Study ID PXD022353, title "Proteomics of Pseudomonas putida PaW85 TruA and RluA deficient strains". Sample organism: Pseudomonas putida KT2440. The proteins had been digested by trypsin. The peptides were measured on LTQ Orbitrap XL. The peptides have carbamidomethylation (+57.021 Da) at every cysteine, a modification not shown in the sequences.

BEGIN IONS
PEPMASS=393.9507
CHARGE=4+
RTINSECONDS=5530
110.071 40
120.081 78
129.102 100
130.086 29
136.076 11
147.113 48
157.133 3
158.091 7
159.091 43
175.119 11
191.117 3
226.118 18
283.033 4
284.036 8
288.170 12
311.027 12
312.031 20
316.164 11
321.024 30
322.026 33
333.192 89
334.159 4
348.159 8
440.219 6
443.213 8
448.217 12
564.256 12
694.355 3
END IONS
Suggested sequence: IDKEGQHAFVDWK, probability 90%
Elemental formula: C72H105N19O21; Mass error: +0.3 ppm; Neutral mass: 1571.774 Da; Order not shown by the fragments: I1-A8, F9-V10
Assignments: [(110.071, "imm. H"), (120.081, "imm. F"), (129.102, "y1-H2O"), (130.086, "y1-NH3"), (147.113, "y1"), (159.091, "imm. W"), (316.164, "y2-NH3"), (333.192, "y2"), (440.219, "b8 2+"), (443.213, "y7-NH3 2+"), (448.217, "y3"), (694.355, "y5")]